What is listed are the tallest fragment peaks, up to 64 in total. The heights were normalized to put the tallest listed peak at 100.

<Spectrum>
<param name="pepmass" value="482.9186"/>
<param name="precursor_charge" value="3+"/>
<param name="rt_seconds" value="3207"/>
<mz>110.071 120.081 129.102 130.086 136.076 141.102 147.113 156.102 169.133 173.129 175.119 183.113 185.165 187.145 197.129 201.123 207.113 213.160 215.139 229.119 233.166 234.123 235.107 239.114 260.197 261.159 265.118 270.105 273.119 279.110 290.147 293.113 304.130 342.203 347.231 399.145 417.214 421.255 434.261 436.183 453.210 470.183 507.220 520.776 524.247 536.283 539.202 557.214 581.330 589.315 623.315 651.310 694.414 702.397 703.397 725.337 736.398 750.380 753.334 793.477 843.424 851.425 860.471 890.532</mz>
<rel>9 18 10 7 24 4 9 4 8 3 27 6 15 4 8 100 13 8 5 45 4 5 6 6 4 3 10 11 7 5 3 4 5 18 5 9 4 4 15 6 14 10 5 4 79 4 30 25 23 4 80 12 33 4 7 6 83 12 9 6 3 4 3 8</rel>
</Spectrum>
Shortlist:
- HTC(cam)ASPVLFSSLK, near certain, 99%
Modified residues: carbamidomethylation on C3
Precursor error: +0.2 ppm
Matched intensity: 28%
Backbone bonds with an ion: 11 of 12
Observed mass: 1445.734 Da
Fragment ions: 694.414 y6, 539.202 b5-H2O, 557.214 b5, 581.330 y5, 120.081 F immonium, 434.261 y4, 270.105 b5-H2O++, 129.102 y1-H2O, 470.183 b4, 753.334 b7, 147.113 y1, 110.071 H immonium, 399.145 b3, 890.532 y8, 130.086 y1-NH3, 793.477 y7, 725.337 a7, 239.114 b2, 347.231 y3, 279.110 b5++, 260.197 y2
Probable second peptide in the scan: DILVAYDR/2 at m/z 482.76, with 175.119 y1, 229.119 b2, 290.147 y2, 342.203 b3, 453.210 y3, 524.247 y4, 623.315 y5, 736.398 y6

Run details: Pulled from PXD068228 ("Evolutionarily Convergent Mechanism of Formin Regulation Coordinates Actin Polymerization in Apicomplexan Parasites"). Sample species: Toxoplasma gondii ME49. Experimental condition: strain: ME49; extract: in-gel tryptic digest. Proteins were subjected to digestion with trypsin. Instrument = Orbitrap Eclipse.